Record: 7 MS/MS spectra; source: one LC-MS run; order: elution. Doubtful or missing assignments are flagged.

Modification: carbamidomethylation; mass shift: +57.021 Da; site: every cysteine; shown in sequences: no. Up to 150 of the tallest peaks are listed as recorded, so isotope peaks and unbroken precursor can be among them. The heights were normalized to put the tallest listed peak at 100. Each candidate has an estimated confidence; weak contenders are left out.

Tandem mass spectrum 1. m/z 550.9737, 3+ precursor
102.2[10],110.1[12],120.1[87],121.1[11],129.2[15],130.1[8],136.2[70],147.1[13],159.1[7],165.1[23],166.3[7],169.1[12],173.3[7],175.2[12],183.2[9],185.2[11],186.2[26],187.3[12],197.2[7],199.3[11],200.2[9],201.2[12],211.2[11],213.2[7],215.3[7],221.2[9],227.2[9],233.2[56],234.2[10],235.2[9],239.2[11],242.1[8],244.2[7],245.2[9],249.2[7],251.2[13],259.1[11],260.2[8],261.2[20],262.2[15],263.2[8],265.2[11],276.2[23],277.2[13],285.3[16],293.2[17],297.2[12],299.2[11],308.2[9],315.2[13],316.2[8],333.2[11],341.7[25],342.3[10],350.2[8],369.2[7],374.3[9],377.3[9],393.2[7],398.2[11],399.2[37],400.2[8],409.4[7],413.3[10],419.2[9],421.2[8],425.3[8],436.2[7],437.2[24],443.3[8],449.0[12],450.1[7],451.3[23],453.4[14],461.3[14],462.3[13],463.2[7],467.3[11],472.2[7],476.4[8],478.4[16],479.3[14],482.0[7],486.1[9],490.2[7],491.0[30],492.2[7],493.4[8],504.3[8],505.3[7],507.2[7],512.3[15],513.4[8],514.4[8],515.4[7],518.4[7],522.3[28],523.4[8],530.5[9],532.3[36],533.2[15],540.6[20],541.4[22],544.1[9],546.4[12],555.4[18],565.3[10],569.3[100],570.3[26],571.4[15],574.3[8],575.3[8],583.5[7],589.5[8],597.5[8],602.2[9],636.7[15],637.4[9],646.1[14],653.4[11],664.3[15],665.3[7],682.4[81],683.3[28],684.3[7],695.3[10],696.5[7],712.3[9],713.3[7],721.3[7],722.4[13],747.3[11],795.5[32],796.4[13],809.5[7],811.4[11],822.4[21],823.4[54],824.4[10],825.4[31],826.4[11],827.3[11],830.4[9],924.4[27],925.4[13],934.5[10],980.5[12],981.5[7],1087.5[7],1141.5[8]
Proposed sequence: VSVLRDGQYVGSLTR as its M+1 isotope
ID confidence: 0.95
Bond coverage: 7 of 14
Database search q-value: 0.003
Precursor neutral mass: 1649.899 Da (M+1 peak)
Marked peaks: immonium Y = 136.2; a2 = 159.1; b2-H2O = 169.1; y1 = 175.2; y2 = 276.2; y7 2+ = 398.2; b4 = 399.2; b4 isotope = 400.2; y4 = 476.4; y9 2+ = 491.0; b5 = 555.4; y7 = 795.5; y7 isotope = 796.4; y9 = 980.5; y9 isotope = 981.5

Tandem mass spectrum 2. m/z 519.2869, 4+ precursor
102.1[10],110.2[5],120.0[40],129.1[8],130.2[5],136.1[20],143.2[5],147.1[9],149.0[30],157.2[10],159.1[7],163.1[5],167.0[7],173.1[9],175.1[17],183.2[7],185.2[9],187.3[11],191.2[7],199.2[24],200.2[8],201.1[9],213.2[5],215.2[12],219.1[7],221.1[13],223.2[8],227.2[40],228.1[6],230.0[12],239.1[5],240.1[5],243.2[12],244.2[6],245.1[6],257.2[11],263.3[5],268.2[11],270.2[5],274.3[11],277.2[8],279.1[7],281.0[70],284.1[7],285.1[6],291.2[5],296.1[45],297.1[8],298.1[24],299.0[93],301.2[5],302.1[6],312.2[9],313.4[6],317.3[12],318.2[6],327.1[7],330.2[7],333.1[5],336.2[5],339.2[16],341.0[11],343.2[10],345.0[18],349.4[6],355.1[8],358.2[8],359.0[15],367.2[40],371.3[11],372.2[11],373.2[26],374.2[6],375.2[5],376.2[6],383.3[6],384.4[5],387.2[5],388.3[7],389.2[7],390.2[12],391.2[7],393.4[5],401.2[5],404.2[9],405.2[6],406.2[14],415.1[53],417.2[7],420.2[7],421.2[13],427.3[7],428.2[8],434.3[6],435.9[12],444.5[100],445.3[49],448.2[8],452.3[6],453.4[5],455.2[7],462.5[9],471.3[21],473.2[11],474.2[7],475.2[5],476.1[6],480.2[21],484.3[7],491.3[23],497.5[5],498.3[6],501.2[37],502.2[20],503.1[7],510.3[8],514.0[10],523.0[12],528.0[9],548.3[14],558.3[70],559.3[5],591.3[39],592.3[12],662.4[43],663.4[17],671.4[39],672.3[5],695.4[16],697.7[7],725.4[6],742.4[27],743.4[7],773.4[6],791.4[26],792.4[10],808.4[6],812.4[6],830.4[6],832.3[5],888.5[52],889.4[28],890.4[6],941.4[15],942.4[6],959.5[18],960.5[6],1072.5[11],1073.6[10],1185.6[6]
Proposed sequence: LEKGESVESLIPEAFAVVR as its M+1 isotope
ID confidence: 0.50
Alternative assignments: IEKGESVESLIPEAFAVVR as its M+1 isotope - 0.50
Mass alone cannot separate the I and L versions.
Precursor neutral mass: 2073.118 Da (M+1 peak)
Marked peaks for the leading candidate: immonium F = 120.0; y1 = 175.1; y3 2+ = 187.3; b2 = 243.2; y2-NH3 = 257.2; y2 = 274.3; y5 2+ = 296.1; a3 = 343.2; b3 = 371.3; b7 2+ = 372.2; y3 = 373.2; y3 isotope = 374.2; b4 = 428.2; b9 2+ = 480.2; y9 2+ = 501.2; y10 2+ = 558.3; y5 = 591.3; y5 isotope = 592.3; y6 = 662.4; y6 isotope = 663.4; y7-H2O = 773.4; y7 = 791.4; y7 isotope = 792.4; y8 = 888.5; y8 isotope = 889.4; b9 = 959.5; b9 isotope = 960.5; b10 = 1072.5; b11 = 1185.6

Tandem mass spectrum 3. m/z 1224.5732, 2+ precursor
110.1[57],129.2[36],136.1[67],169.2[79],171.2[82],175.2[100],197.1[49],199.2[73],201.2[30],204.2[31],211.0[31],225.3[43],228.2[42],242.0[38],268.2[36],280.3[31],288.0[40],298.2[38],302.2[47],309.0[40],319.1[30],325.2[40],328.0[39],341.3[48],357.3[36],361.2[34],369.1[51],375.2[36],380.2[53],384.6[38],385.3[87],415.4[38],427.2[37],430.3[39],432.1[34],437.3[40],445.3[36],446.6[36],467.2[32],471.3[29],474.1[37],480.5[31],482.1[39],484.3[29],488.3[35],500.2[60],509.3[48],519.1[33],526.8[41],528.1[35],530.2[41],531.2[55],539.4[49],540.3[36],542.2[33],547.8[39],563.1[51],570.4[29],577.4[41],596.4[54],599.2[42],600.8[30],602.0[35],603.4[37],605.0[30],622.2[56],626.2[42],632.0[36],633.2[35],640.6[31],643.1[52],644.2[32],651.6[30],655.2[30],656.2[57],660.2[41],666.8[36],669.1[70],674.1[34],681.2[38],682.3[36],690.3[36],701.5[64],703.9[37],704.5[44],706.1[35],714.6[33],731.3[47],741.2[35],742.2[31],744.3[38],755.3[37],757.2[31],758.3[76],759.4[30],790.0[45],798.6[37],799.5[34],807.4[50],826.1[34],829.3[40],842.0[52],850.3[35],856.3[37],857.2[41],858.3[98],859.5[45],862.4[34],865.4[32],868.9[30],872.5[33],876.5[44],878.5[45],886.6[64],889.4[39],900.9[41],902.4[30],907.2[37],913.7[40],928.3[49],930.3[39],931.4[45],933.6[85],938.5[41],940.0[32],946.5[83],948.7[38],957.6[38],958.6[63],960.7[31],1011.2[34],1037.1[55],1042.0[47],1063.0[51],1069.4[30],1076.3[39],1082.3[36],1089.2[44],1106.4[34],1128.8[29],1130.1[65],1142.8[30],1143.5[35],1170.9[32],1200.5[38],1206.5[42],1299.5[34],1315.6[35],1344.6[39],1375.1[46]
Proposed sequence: not identified
Precursor neutral mass: 2447.132 Da

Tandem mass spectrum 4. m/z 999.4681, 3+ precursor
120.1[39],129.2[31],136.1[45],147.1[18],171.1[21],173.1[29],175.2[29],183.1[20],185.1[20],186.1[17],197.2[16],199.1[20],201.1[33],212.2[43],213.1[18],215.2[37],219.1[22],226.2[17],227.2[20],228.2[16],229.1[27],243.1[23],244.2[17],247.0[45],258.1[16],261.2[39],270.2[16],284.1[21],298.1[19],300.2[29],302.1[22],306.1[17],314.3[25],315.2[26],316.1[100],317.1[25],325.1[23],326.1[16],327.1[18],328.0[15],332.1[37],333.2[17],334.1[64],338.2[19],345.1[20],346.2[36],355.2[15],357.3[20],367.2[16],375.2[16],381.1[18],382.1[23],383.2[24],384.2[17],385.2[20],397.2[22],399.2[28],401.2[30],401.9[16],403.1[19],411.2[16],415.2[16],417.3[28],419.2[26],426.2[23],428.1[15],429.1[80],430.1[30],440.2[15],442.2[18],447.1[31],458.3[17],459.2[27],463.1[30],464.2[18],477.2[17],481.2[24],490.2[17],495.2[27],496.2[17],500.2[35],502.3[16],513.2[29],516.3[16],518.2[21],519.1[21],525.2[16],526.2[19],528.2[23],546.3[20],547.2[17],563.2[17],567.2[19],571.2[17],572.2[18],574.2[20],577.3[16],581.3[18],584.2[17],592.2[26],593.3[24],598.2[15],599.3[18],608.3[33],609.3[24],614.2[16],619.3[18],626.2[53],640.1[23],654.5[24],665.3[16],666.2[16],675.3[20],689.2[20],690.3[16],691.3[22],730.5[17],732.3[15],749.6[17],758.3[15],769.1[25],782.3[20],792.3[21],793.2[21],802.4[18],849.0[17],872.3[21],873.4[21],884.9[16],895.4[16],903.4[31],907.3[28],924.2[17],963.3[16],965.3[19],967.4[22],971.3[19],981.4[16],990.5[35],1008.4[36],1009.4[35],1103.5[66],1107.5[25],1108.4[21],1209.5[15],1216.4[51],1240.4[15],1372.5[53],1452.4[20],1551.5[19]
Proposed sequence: QQFVPYYEPVM[Oxidation]NCASGALYGAEVVMR as its M+1 isotope
ID confidence: 0.25
Alternative assignments: M[Oxidation]ADNFIMQSGMDLFYAGFSNNLQPLR - 0.15
Another sequence also explains some of the peaks.
Precursor neutral mass: 2995.382 Da (M+1 peak)
Marked peaks for the leading candidate: immonium F = 120.1; immonium Y = 136.1; y1 = 175.2; a2 = 229.1; y2 = 306.1

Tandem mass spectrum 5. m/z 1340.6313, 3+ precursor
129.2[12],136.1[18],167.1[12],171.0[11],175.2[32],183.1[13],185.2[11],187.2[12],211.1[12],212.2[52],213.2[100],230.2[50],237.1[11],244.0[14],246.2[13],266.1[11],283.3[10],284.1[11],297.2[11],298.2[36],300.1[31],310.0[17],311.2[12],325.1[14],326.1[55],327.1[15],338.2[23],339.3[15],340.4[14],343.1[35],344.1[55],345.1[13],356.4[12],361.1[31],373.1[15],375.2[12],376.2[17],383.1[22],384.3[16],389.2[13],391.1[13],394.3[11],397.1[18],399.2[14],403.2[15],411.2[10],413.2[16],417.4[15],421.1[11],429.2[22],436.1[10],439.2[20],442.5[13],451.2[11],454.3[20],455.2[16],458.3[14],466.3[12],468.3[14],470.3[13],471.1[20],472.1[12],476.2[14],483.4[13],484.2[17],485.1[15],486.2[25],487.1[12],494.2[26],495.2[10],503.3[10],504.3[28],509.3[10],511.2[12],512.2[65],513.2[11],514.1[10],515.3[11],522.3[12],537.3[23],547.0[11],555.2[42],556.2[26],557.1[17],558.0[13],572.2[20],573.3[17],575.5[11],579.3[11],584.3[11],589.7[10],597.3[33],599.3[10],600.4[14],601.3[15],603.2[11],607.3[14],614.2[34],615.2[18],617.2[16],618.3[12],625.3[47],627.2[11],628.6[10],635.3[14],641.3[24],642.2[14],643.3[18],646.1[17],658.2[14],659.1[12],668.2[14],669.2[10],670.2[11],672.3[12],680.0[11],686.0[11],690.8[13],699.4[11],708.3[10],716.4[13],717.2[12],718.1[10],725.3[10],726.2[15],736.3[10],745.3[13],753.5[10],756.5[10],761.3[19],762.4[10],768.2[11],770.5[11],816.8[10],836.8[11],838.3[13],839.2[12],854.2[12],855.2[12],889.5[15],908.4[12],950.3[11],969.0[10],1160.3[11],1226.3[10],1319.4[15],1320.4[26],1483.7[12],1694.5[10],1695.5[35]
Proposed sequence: GAGLRIGERGGVCIDNHCLTSDADVFAIGECALWDGR as its M+2 isotope
ID confidence: 0.55
Precursor neutral mass: 4018.872 Da (M+2 peak)
Marked peaks: b2 = 129.2; y1 = 175.2; b7 = 625.3; b15 2+ = 756.5

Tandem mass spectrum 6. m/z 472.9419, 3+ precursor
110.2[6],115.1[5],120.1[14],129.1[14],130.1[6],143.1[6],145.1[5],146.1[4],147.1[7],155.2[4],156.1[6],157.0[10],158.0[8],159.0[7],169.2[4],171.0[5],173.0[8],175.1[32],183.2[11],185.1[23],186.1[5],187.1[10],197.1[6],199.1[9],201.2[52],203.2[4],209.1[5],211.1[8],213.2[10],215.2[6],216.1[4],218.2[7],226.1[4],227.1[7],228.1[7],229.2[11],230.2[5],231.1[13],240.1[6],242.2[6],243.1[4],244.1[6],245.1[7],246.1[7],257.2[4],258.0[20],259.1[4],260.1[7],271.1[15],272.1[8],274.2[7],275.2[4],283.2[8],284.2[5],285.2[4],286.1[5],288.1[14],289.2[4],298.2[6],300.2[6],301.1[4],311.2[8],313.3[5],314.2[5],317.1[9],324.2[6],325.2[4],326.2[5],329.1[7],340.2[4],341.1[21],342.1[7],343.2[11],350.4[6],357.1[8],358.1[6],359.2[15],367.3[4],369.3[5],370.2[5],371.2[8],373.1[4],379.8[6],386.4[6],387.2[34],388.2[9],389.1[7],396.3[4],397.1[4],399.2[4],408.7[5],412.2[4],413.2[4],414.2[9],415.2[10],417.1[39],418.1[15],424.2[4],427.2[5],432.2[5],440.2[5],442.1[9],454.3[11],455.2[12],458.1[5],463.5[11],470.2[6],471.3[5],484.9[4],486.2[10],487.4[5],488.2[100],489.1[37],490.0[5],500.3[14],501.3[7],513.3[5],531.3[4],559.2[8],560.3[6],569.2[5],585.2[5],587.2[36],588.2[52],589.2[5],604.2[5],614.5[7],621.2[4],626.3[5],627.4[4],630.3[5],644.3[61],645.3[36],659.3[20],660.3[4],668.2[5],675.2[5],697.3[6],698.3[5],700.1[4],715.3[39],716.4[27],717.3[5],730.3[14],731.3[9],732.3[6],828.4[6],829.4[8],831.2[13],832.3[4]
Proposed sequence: [Acetyl]-TRTALMLGISRR
ID confidence: 0.35
Precursor neutral mass: 1415.804 Da
Marked peaks: y1-H2O = 157.0; y1 = 175.1; b3 2+ = 201.2; b2 = 300.2; b6 2+ = 359.2; b7 2+ or b11 3+ = 415.2; y7 2+ = 417.1; b4-H2O = 454.3; b4-NH3 = 455.2; y4 = 531.3; b5 = 585.2; y5 = 588.2; y5 isotope = 589.2; b7 = 829.4

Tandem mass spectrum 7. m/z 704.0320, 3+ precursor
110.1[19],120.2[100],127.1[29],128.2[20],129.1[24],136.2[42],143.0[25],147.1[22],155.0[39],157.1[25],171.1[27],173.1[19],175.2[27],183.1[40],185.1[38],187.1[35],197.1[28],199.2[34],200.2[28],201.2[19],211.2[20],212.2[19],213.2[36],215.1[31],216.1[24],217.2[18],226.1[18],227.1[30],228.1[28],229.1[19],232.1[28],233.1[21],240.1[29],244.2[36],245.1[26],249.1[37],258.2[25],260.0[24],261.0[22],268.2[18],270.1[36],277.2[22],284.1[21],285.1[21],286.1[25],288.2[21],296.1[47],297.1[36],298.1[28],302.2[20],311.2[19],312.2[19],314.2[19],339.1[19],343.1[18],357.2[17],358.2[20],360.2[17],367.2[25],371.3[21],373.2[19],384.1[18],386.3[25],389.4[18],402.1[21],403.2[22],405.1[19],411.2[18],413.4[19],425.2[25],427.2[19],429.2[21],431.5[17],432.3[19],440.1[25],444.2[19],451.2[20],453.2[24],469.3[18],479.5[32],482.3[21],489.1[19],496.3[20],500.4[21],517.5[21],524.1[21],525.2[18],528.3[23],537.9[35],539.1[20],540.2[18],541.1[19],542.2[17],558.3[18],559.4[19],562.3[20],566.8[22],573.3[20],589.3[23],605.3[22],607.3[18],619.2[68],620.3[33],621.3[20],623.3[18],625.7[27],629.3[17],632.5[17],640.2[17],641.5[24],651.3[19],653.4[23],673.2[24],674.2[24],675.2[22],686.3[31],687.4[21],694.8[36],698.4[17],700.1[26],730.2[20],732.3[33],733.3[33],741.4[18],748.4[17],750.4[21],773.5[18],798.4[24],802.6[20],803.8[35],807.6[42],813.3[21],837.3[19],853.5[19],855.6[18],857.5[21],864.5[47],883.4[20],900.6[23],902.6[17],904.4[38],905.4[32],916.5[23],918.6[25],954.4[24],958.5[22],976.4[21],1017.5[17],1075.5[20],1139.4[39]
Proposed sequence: SPM[Oxidation]CPPMKISLNRIHSPK as its M+1 isotope
ID confidence: 0.45
Alternative assignments: KATGGM[Oxidation]IEVDGEPVVIHSPR as its M+2 isotope - 0.15
Another sequence also explains some of the peaks.
Precursor neutral mass: 2109.074 Da (M+1 peak)
Marked peaks for the leading candidate: immonium H = 110.1; y1 = 147.1; b2 = 185.1; y2 = 244.2; b10 2+ = 573.3; b5 = 589.3; b6 = 686.3

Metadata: The proteins underwent trypsin digestion. Instrument: Orbitrap Fusion Lumos. MS2 resolution: low (0.5 m/z tolerance).